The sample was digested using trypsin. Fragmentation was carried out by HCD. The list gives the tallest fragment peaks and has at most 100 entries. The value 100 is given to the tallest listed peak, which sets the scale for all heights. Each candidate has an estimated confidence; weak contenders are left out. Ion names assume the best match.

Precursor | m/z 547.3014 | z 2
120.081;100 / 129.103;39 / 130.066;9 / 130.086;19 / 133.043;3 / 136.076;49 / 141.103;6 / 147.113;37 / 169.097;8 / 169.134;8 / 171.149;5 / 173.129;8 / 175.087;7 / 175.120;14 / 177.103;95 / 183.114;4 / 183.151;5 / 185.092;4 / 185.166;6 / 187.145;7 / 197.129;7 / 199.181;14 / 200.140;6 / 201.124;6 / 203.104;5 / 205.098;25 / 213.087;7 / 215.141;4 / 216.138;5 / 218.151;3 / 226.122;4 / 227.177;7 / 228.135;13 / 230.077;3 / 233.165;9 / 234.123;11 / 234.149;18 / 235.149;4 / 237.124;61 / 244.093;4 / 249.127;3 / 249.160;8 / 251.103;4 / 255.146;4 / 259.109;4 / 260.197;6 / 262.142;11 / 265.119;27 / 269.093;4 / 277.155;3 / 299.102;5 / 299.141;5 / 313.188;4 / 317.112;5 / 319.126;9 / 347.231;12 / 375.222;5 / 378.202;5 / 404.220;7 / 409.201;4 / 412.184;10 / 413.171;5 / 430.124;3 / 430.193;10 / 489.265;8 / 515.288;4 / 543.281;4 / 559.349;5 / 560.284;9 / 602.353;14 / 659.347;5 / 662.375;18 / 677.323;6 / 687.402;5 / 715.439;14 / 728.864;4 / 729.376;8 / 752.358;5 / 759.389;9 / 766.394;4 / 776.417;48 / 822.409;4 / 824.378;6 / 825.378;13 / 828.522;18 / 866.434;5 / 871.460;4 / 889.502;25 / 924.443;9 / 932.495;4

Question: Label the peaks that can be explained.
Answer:
147.113: y1 +K
347.231: y3 +IS
662.375: y6 +DSI
776.417: y7 +N
889.502: y8 +L
205.098: b2 +GF
129.103: y1-H2O
130.086: y1-NH3
216.138: y2-H2O
759.389: y7-NH3
177.103: a2
299.102: int(NDS-H2O)
317.112: int(NDS)
430.193: int(LNDS)
120.081: immonium F

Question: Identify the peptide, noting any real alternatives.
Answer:
1) GFLNDSIISK (very strong)